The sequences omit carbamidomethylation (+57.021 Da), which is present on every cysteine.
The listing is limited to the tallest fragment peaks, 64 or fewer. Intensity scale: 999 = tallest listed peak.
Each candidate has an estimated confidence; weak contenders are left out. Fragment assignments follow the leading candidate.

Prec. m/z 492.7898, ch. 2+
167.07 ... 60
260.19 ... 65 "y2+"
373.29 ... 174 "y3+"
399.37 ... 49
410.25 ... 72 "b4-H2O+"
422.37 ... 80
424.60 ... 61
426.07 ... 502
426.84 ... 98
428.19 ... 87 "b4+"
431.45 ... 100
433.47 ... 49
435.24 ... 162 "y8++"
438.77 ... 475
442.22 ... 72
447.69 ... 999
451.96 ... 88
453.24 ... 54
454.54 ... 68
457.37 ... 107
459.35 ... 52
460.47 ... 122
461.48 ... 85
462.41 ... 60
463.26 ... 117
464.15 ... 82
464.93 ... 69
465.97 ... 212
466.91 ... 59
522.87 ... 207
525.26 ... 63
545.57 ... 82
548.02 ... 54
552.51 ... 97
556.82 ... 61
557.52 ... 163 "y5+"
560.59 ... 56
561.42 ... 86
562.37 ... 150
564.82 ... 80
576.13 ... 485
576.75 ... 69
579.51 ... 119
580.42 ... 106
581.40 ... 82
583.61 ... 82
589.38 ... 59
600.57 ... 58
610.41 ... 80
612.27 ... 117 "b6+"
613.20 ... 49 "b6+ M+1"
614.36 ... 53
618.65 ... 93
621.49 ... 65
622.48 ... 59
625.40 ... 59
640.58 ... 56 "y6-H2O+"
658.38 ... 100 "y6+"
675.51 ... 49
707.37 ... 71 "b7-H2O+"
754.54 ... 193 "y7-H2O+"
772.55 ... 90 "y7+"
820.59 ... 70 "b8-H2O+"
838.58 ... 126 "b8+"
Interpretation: [+27.9949]-SPNTAILIK
Confidence in the match: moderate
Other contenders: S[+27.9949]PNTAILIK (very weak)
These differ only in where the modification sits.

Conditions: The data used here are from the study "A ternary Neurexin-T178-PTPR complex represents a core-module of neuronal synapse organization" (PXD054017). The study's record names Mus musculus and Rattus norvegicus. Recorded for this sample: material: brain membrane fraction; treatment: affinity purification with anti-RTN4R; method: Orbitrap Elite, CID top10. Digest: trypsin. Low-resolution MS/MS; allow 0.5 m/z on fragment masses.